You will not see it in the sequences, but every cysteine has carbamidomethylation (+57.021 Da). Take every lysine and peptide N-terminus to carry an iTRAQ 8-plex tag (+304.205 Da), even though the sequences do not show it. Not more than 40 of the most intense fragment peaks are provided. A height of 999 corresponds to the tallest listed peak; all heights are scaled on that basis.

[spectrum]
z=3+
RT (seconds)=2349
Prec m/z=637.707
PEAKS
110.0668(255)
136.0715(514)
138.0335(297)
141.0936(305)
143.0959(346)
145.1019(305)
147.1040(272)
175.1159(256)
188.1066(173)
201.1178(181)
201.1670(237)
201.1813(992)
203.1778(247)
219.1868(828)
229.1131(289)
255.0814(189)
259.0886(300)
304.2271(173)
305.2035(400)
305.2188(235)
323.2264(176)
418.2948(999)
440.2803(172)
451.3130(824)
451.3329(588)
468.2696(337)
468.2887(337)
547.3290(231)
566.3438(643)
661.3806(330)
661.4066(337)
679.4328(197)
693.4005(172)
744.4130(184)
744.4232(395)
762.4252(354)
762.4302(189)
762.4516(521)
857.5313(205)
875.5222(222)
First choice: LENTIVEELDK, probability 0.99
Formula: C70[13C]14H143N19[15N]2O28; Share of listed intensity explained: 31%; Bond coverage: 8 of 10; Measured neutral mass: 1910.099 Da
What each peak is: 418.2948: b1 | 451.3130: y1 | 547.3290: b2 | 566.3438: y2 | 661.3806: b3 | 661.4066: y3-H2O | 679.4328: y3 | 744.4232: b4-H2O | 762.4302: b4 | 875.5222: b5

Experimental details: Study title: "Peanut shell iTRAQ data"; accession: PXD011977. This one is from Arachis hypogaea. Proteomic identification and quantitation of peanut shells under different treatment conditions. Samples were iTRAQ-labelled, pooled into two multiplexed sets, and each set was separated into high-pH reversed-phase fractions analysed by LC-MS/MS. Experimental condition: run type: fraction series; material: shell; extract: high-pH reversed-phase peptide fraction; itraq channels: mixed treatment conditions. Cleavage enzyme: trypsin. Measurements were performed with TripleTOF 5600 as the instrument.